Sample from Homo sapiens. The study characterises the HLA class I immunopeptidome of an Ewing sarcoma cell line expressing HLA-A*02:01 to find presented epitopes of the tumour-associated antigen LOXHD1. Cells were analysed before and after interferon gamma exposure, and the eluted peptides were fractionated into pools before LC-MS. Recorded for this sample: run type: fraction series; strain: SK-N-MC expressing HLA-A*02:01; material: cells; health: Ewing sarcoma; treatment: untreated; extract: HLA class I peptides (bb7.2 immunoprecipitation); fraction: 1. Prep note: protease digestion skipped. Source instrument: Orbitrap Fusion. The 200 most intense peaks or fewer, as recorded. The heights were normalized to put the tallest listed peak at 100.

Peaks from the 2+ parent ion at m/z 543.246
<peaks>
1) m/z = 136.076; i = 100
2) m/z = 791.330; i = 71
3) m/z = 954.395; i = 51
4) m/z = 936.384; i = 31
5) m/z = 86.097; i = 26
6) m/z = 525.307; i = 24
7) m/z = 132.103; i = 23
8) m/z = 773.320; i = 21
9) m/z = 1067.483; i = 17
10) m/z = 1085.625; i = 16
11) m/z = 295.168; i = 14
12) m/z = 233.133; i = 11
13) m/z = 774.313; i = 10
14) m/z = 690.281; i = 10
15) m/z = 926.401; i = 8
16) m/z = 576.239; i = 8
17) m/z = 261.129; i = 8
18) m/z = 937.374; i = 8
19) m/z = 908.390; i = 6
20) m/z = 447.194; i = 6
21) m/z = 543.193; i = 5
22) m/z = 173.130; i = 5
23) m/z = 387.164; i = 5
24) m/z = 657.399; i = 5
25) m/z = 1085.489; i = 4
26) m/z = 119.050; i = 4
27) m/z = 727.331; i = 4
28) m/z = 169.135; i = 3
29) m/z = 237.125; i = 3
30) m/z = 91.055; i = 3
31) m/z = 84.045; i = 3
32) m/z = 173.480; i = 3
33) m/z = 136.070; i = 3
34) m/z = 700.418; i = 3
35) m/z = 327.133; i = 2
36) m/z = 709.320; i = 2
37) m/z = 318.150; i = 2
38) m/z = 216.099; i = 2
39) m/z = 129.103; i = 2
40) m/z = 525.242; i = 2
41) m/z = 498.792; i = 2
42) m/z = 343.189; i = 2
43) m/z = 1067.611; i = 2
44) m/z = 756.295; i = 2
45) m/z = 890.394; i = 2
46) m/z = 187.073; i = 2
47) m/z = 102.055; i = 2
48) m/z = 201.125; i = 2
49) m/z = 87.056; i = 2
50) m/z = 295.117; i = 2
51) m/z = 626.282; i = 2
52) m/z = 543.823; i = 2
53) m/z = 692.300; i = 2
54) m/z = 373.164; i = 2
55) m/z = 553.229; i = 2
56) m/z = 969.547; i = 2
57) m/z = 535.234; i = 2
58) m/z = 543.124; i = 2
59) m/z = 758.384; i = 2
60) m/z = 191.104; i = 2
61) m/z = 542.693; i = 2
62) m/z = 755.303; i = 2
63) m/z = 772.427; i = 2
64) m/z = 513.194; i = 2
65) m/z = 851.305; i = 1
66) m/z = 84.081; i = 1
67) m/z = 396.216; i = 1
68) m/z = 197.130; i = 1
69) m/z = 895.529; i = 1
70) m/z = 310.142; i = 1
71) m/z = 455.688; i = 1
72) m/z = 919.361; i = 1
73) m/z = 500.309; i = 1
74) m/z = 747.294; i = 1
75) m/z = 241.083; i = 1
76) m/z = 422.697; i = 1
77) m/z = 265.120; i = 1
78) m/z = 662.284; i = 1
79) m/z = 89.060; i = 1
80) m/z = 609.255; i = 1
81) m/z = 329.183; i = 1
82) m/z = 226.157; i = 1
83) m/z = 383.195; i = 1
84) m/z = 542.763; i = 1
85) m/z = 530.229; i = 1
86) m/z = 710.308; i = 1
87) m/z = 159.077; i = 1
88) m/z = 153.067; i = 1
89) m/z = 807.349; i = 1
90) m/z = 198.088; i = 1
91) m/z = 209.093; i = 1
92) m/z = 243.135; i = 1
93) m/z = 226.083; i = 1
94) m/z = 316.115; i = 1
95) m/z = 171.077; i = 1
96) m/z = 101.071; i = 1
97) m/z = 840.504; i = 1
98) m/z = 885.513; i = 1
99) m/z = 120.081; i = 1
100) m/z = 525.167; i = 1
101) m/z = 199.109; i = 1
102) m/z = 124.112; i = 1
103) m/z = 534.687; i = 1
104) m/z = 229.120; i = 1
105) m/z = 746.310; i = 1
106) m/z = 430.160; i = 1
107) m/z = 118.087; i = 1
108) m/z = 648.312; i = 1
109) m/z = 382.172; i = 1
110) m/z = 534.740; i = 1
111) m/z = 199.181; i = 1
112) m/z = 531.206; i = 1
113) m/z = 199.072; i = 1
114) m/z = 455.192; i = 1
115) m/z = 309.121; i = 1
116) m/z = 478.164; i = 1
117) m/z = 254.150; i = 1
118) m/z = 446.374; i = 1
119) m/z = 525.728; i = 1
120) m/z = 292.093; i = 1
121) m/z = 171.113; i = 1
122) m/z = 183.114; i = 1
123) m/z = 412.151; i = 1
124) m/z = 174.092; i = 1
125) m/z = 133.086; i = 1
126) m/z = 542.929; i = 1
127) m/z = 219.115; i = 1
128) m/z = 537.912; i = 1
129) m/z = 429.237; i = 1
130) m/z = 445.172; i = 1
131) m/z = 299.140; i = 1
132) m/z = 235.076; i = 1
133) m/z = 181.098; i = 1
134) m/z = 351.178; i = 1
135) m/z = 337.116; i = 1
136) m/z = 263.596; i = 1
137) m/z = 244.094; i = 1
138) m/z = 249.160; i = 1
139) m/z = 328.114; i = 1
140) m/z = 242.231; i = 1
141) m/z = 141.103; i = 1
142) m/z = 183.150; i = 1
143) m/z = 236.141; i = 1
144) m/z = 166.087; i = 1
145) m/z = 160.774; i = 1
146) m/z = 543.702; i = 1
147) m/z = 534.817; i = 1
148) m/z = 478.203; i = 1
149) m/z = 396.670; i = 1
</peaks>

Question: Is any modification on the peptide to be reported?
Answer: Yes. Modification entry: oxidation on M1.

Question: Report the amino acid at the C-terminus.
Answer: Leucine or isoleucine [L/I].

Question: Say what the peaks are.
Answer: 132.10 y1 +L, 295.17 y2 +Y, 396.22 y3 +T, 261.13 b2 +M(+15.99)L, 318.15 b3 +G, 447.19 b4 +E, 576.24 b5 +E, 690.28 b6 +N, 791.33 b7 +T, 954.40 b8 +Y, 197.13 b2-CH4SO, 254.15 b3-CH4SO, 383.20 b4-CH4SO, 626.28 b6-CH4SO, 727.33 b7-CH4SO, 773.32 b7-H2O, 890.39 b8-CH4SO, 936.38 b8-H2O, 937.37 b8-NH3, 233.13 a2, 662.28 a6, 926.40 a8, 534.74 p-NH3^2, 1085.49 p, 159.08 GE-CO internal, 171.11 LG internal, 187.07 GE internal, 198.09 NT-H2O internal, 216.10 NT internal, 226.08 EN-H2O internal, 237.13 TY-CO internal, 244.09 EN internal, 265.12 TY internal, 316.12 GEE internal, 430.16 GEEN internal, 84.05 imm E-H2O, 86.10 imm L/I, 87.06 imm N, 102.06 imm E, 136.08 imm Y

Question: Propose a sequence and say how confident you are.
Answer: M(+15.99)LGEENTYL
Probability correct: 0.99
Close rivals: none found

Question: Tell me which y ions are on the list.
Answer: y1, y2 and y3.

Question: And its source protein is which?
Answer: Solute carrier family 25 member 3 (SLC25A3, Q00325), residues 151 to 159.